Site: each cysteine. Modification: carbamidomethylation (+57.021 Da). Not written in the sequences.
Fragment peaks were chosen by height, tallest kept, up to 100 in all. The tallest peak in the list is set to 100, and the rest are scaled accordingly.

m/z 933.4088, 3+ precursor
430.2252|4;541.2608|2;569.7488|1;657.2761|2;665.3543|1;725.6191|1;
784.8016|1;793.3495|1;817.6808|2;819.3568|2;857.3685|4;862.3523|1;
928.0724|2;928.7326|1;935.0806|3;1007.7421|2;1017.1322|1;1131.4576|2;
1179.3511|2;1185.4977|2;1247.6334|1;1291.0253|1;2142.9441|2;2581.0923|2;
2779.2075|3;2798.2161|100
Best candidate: IDDPTDSKPEDWDKPEHIPDPDAK plus a calcium ion in place of two protons (+37.947 Da), site not determined, possible, 40%
Neutral mass: 2797.205 Da
Ions assigned: parent = 2798.2161, y4 = 430.2252, b6 = 657.2761, b22 = 2581.0923, y7 = 793.3495, b22 2+ = 1291.0253, y10-H2O 2+ = 569.7488

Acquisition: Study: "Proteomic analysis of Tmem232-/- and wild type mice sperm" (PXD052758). Source organism: Mus musculus. Conditions of this sample: material: sperm from caudal epididymis; time: 8 weeks old; multiplexed genotypes: Tmem232 knockout and wild type. The protease used was trypsin. Instrument: timsTOF Pro. The peak lists were processed by MaxQuant, which moves fragments of known charge to their 1+ m/z.